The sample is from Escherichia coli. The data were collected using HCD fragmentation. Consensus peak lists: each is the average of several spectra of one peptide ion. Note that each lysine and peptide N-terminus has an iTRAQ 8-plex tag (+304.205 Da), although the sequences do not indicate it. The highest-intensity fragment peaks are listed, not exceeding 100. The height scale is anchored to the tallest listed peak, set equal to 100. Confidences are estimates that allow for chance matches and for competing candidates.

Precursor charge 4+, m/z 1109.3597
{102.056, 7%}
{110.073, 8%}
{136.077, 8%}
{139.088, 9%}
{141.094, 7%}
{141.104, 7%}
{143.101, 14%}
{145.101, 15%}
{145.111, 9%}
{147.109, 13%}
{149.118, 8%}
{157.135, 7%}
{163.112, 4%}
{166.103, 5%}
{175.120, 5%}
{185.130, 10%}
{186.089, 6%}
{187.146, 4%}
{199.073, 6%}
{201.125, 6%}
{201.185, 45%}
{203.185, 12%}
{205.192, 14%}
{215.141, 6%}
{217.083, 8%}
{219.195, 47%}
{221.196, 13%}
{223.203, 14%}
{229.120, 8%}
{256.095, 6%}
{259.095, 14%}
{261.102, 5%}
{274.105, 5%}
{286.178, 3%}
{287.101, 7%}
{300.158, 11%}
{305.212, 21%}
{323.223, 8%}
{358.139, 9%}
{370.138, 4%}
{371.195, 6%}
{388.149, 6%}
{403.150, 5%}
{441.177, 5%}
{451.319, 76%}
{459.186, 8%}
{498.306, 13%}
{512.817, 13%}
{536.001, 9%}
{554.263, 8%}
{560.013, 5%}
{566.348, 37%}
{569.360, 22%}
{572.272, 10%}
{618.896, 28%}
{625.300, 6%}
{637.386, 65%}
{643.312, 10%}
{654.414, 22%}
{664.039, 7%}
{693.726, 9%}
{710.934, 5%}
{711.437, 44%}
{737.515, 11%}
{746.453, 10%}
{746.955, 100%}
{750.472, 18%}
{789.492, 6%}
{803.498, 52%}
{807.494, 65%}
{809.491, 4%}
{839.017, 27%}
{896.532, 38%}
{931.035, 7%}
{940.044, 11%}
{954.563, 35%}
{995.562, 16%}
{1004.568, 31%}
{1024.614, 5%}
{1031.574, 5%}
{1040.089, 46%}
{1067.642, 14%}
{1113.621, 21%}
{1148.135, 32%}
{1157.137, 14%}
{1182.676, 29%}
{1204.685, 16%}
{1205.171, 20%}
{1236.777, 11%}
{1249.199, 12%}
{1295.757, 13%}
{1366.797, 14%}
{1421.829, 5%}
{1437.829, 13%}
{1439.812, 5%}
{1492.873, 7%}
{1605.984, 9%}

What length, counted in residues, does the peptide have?
36 residues.

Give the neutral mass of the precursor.
The neutral mass is 4433.410 Da, from (m/z − 1.00728) × 4.

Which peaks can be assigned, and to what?
102.06 (Imm-E); 157.14 (internal AI-CO); 185.13 (internal AI); 186.09 (internal AN); 187.15 (internal TL-CO); 199.07 (internal SE-H2O); 201.13 (internal SI); 215.14 (internal TL); 217.08 (internal SE); 229.12 (internal ID); 256.10 (internal ADS-H2O); 274.11 (internal ADS); 286.18 (internal TLA); 287.10 (internal GGGD); 300.16 (internal IAD); 305.21 (whole tag); 371.20 (internal AIAD); 403.15 (internal ADSE); 451.32 (y1); 512.82 (b4^2); 566.35 (y2); 569.36 (b5^2); 618.90 (b6^2); 637.39 (y3); 654.41 (b7^2); 711.44 (b8^2); 737.52 (b1); 746.96 (b9^2); 750.47 (y4); 789.49 (y5-H2O); 803.50 (b10^2); 807.49 (y5); 839.02 (b11^2); 896.53 (b12^2); 931.04 (b13-H2O^2); 940.04 (b13^2); 954.56 (y6); 995.56 (b14-H2O^2); 1004.57 (b14^2); 1031.57 (b15-NH3^2); 1040.09 (b15^2); 1067.64 (y7); 1113.62 (b16^2); 1148.14 (b17-H2O^2); 1157.14 (b17^2); 1182.68 (y8); 1204.69 (b18-H2O^2); 1205.17 (b18-NH3^2); 1236.78 (b6); 1249.20 (b19^2); 1295.76 (y9); 1366.80 (y10); 1437.83 (y11); 1605.98 (b10)

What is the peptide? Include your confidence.
KGTEIVANAIADSEAFSIAGGGDTLAAIDLFGIADK (secure, 99%)

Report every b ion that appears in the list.
b1, b4, b5, b6, b7, b8, b9, b10, b11, b12, b13, b14, b15, b16, b17 and b19.

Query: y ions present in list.
y1, y2, y3, y4, y5, y6, y7, y8, y9, y10 and y11.